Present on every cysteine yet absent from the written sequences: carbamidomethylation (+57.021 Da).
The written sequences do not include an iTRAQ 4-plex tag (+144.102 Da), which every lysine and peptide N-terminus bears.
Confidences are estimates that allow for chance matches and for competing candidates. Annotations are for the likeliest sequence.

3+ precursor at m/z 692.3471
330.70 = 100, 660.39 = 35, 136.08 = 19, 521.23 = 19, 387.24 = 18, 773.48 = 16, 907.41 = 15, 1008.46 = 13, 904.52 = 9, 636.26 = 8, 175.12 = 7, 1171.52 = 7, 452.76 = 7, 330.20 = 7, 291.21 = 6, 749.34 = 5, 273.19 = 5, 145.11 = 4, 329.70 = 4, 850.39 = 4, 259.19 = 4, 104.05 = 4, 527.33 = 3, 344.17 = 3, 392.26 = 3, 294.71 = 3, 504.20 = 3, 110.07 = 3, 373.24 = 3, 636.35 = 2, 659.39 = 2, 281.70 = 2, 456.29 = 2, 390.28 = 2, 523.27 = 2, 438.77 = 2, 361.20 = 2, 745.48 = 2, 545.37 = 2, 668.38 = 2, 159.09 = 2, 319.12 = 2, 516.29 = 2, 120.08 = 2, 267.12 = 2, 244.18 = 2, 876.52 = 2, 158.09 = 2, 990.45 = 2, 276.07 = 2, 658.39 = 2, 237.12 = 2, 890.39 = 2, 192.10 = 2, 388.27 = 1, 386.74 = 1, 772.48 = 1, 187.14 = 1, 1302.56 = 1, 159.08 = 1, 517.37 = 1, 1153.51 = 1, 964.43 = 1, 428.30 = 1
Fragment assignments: {"immonium M": 104.05, "immonium Y": 136.08, "whole tag": 145.11, "y1-NH3": 158.09, "int(TG)": 159.08, "immonium W": 159.09, "y1": 175.12, "b3²⁺": 273.19, "int(DC)": 276.07, "b4²⁺": 330.70, "y2-NH3": 344.17, "y2": 361.20, "b5²⁺": 387.24, "b6²⁺": 452.76, "y3-NH3": 504.20, "a3": 517.37, "y3": 521.23, "b3": 545.37, "y4": 636.26, "b4": 660.39, "a5": 745.48, "y5": 749.34, "b5": 773.48, "y6": 850.39, "a6": 876.52, "y7-NH3": 890.39, "b6": 904.52, "y7": 907.41, "y8-H2O": 990.45, "y8": 1008.46, "y9-H2O": 1153.51, "y9": 1171.52, "y10": 1302.56}
Rank 1: KGADIMYTGTLDCWR, 99%
Chemical formula: C85[13C]6H143N23[15N]2O26S2
Precursor error: -1.2 ppm
Bond coverage: 12 of 14
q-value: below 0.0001
Protein match: ADP/ATP translocase 1 (Slc25a4, P48962)
Position in protein: 245-259
Neutral mass: 2074.019 Da

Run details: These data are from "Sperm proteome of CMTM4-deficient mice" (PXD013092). The sample was prepared from Mus musculus. The sample: material: sperm; itraq mix: Cmtm4 knockout and wild type. Protease for the digest: trypsin. The measurements were made on Q Exactive.